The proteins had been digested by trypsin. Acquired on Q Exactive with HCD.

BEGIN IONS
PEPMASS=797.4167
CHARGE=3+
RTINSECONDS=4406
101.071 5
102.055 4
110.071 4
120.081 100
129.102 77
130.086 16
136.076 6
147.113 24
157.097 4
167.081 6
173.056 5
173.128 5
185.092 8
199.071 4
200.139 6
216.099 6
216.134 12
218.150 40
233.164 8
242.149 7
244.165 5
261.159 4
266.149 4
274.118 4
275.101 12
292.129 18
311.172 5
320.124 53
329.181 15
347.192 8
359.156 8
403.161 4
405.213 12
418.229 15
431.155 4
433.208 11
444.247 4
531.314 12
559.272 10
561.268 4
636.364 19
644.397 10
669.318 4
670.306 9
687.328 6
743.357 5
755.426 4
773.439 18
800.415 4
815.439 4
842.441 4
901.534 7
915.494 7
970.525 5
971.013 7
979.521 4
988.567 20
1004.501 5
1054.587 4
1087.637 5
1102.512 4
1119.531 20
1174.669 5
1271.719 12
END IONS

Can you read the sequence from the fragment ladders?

The precursor m/z of 797.4167 at charge 3+ translates to a neutral mass of 2389.228 Da.

y-ion series, C-terminus onward, starting at 19.018 (water plus a proton):
y1 147.113: +128.095 = K
y2 218.150: +71.037 = A
y3 347.192: +129.042 = E
y4 418.229: +71.037 = A
y5 531.314: +113.085 = L/I
y6 644.397: +113.083 = L/I
y7 773.439: +129.042 = E
y8 901.534: +128.095 = K
y9 988.567: +87.033 = S
y10 1087.637: +99.070 = V
y11 1174.669: +87.032 = S
y12 1271.719: +97.050 = P
From the last y ion to the whole peptide (MH+): 1118.52 = a gap that this step does not resolve

b series, read from the N-terminus, starting from a proton (1.007):
b2 173.056: +172.049 = perhaps D + G (order unknown)
b3 320.124: +147.068 = F
b4 433.208: +113.084 = L/I
b5 561.268: +128.060 = Q
b? 1004.501: +443.233 = a gap that this step does not resolve
b? 1119.531: +115.030 = D

That gives [172.049 Da]FLQ[443.233 Da]DPSVSKELLAEAK; these steps do not settle the rest. L stands for leucine or isoleucine, which have the same mass.

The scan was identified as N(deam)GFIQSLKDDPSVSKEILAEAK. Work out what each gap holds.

172.049 Da is N(deam)G, whose residues add up to 172.048.
443.233 Da is SLKD, whose residues add up to 443.238.
Whole peptide: calculated 2389.238 Da, measured 2389.228.

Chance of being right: 98%
Explained peaks: [(101.071, "imm(Q)"), (102.055, "imm(E)"), (120.081, "imm(F)"), (129.102, "y1-H2O"), (130.086, "y1-NH3"), (147.113, "y1"), (157.097, "internal PS-CO"), (167.081, "internal PS-H2O"), (173.056, "b2"), (185.092, "internal PS"), (200.139, "y2-H2O"), (216.099, "internal QS"), (216.134, "internal SK"), (218.150, "y2"), (233.164, "internal FI-CO"), (242.149, "internal IQ"), (261.159, "internal FI"), (292.129, "a3"), (320.124, "b3"), (329.181, "y3-H2O"), (347.192, "y3"), (359.156, "internal KDD"), (405.213, "a4"), (418.229, "y4"), (433.208, "b4"), (444.247, "internal SLKD"), (531.314, "y5"), (561.268, "b5"), (636.364, "y12(2+)"), (644.397, "y6"), (755.426, "y7-H2O"), (773.439, "y7"), (815.439, "y15(2+)"), (901.534, "y8"), (915.494, "y17(2+)"), (970.525, "y18-H2O(2+)"), (971.013, "y18-NH3(2+)"), (979.521, "y18(2+)"), (988.567, "y9"), (1004.501, "b9"), (1087.637, "y10"), (1102.512, "b10-NH3"), (1119.531, "b10"), (1174.669, "y11"), (1271.719, "y12")]